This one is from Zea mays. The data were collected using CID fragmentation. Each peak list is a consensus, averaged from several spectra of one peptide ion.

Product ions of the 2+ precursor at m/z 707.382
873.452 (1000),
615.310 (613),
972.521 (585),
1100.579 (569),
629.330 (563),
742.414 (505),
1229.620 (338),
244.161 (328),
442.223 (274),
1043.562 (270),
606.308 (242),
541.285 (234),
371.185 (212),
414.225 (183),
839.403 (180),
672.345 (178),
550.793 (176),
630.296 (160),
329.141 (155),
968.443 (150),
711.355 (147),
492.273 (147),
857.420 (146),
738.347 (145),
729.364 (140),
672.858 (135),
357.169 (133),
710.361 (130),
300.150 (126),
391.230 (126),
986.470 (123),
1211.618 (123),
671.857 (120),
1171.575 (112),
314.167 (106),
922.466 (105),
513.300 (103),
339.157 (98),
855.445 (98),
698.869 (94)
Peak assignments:
244.16,y_2 +PK
391.23,y_3 +F
492.27,y_4 +T
629.33,y_5 +H
742.41,y_6 +L
873.45,y_7 +M
972.52,y_8 +V
1043.56,y_9 +A
1100.58,y_10 +G
550.79,y_10^2
1229.62,y_11 +E
615.31,y_11^2
671.86,y_12^2 +L
314.17,b_3 +ALE
371.19,b_4 +G
442.22,b_5 +A
541.29,b_6 +V
922.47,b_9 +MLH
855.45,y_7-H2O
1211.62,y_11-H2O
606.31,y_11-H2O^2
414.23,a_5
513.30,a_6
698.87,parent-NH3^2
300.15,int LEG
357.17,int EGAV
Top hit: ALEGAVMLHTFPK (0.99)
Mods: none | Molecular formula: C65H104N16O17S | Theoretical neutral mass: 1412.7486 Da | Residues whose order the peaks leave open: P12-K13